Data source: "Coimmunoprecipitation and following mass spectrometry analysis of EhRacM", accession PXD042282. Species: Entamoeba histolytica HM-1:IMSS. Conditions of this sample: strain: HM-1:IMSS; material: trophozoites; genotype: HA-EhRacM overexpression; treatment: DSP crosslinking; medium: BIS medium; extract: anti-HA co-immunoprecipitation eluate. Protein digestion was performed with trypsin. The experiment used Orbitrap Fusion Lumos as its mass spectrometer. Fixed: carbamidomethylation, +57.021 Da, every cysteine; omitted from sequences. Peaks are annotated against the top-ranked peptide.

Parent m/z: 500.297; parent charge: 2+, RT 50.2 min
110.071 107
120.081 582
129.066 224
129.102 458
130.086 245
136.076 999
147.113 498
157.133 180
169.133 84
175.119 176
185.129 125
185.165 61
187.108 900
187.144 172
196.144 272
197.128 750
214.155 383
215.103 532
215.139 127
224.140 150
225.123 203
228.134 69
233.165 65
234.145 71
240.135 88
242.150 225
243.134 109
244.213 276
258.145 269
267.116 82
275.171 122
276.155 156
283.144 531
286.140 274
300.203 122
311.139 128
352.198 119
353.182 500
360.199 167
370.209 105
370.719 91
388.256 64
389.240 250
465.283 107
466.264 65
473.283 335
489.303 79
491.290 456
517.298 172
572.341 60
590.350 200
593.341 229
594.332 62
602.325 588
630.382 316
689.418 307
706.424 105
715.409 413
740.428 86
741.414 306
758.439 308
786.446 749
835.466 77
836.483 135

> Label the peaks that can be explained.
[(129.10, "y1-H2O"), (130.09, "y1-NH3"), (147.11, "y1"), (214.16, "a2"), (224.14, "b2-H2O"), (225.12, "b2-NH3"), (242.15, "b2"), (258.15, "y2-H2O"), (276.16, "y2"), (352.20, "b3-H2O"), (353.18, "b3-NH3"), (370.21, "b3"), (370.72, "y6-H2O^2"), (389.24, "y3"), (465.28, "b4-H2O"), (466.26, "b4-NH3"), (491.29, "p-H2O^2"), (517.30, "y4"), (593.34, "b5-H2O"), (630.38, "y5"), (706.42, "b6-H2O"), (740.43, "y6-H2O"), (741.41, "y6-NH3"), (758.44, "y6"), (835.47, "b7-H2O")]

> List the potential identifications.
QIQLQLEK
Confidence: confident, 99%
Lower-ranked matches: n/a
Likely co-fragmented peptide: DVALEIANR [z=2] - y1 175.12, b2 215.10, b3 286.14, y3 360.20, y4 473.28, y5 602.33, y6 715.41, y7 786.45